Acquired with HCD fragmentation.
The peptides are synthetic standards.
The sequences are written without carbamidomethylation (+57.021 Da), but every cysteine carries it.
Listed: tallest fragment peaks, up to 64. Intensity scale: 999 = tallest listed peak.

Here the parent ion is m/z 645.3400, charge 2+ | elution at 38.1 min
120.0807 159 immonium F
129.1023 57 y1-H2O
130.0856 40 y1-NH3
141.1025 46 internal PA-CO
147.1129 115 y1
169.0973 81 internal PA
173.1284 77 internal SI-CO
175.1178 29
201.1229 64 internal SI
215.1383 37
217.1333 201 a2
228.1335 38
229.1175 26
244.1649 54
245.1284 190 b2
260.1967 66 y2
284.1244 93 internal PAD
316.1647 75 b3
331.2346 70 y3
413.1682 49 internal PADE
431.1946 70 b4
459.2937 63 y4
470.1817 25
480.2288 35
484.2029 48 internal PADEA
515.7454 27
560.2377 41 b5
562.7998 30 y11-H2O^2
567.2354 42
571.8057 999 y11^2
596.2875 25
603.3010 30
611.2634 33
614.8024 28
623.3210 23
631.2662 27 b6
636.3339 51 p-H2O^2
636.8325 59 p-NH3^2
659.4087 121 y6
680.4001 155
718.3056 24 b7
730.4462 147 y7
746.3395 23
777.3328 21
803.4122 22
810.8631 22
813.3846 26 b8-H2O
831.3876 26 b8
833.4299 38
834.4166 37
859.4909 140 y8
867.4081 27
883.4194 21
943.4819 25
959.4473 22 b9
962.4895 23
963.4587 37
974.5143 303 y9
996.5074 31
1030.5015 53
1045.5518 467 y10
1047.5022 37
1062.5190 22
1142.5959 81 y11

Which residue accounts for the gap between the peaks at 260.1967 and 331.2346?
The residue matching the gap of 71.0379 is alanine (A), residue mass 71.0371.

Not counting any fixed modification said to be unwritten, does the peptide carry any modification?
Negative.

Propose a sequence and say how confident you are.
FPADEASIQALK
Match probability: 0.99
Lower-ranked matches: none close

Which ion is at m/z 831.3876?
m/z 831.3876 is due to b8, that is, the first 8 residues (FPADEASI), charge 1+.

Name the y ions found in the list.
y1, y2, y3, y4, y6, y7, y8, y9, y10 and y11.

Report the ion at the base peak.
The signal at m/z 571.8057 corresponds to y11^2, namely the last 11 residues (PADEASIQALK), charge 2+.

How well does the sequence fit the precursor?
The calculated m/z comes out at 645.3404, for an error of -0.7 ppm.